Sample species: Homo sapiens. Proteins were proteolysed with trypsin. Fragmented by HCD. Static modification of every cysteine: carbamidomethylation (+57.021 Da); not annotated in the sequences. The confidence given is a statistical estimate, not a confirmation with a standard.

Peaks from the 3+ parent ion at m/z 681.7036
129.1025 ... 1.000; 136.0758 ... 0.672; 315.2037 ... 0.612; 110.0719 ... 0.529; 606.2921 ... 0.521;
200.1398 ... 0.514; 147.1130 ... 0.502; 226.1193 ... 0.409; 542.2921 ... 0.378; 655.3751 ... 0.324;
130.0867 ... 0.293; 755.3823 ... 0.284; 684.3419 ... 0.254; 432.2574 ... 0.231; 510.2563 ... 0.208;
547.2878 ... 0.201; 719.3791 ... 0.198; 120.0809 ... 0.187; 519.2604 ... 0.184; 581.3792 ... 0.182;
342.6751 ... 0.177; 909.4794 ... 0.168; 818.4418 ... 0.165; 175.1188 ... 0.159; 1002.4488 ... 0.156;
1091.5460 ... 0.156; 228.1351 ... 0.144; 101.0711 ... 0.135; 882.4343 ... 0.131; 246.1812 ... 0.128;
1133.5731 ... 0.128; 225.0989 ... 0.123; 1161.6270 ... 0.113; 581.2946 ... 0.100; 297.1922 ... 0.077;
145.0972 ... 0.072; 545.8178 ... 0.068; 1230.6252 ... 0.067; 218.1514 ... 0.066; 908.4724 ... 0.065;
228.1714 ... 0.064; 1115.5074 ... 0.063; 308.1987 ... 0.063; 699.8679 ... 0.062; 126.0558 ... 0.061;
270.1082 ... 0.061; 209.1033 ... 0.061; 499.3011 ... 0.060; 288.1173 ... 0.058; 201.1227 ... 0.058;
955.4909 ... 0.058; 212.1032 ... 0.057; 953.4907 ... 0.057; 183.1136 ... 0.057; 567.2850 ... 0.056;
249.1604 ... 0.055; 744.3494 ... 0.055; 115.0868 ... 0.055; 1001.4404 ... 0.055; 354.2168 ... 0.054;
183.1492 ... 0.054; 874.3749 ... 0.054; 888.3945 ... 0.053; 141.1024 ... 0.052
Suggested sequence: KVKPQPPLSDAYLSGM(+15.99)PAK
Est. probability: 99%
Modifications: oxidation on M16 | Formula: C92H151N23O27S | Error: +0.9 ppm | Matched intensity: 59% | Bonds covered: 10 of 18 | Measured neutral mass: 2042.089 Da
Fragment ions: imm(Q) = 101.0711; y1-H2O = 129.1025; y1-NH3 = 130.0867; imm(Y) = 136.0758; y1 = 147.1130; y2-H2O = 200.1398; y2-NH3 = 201.1227; y2 = 218.1514; b2 = 228.1714; y3-H2O = 297.1922; PPL internal = 308.1987; y3 = 315.2037; KPQ internal = 354.2168; PPLSD internal = 510.2563; y5 = 519.2604; y6-CH4SO = 542.2921; b10++ = 545.8178; PPLSDA internal = 581.2946; b5 = 581.3792; y6 = 606.2921; y7-CH4SO = 655.3751; y7 = 719.3791; y8-CH4SO = 818.4418; y8 = 882.4343; y17++ = 908.4724; y11-CH4SO = 1091.5460